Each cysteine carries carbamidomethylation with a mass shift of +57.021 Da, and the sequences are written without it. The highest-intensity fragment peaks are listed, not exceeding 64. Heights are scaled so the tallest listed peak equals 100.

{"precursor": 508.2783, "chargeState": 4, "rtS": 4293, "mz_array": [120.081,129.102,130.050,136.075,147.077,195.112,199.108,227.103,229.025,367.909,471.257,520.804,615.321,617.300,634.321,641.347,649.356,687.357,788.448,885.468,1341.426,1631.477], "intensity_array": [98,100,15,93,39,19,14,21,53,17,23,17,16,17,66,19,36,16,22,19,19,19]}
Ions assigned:
130.050: y1-NH3
136.075: immonium Y
147.077: y1
471.257: b4
617.300: b5-NH3
634.321: b5
649.356: y12 2+
788.448: y7
Possible sequences:
1. KNLDYVATSIHEAVTKIQ, strong
PTMs: none; Calculated mass: 2029.0844 Da; Precursor error: -0.2 ppm; Matched intensity: 41%; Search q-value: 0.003; From protein: Aspartate aminotransferase, cytoplasmic (GOT1, P17174); Residues: 396-413; Protein's organism: Homo sapiens; Neutral mass: 2029.084 Da; Order taken from the database: K1-D4, A7-H11, E12-I17

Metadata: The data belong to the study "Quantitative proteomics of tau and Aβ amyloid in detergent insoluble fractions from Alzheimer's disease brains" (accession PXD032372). Species of origin: Homo sapiens. Recorded for this sample: material: frontal cortex; clinical group: Alzheimer's disease. The peptides come from proteins digested with Lys-N. Mass spectrometer Orbitrap Eclipse, fragmentation HCD.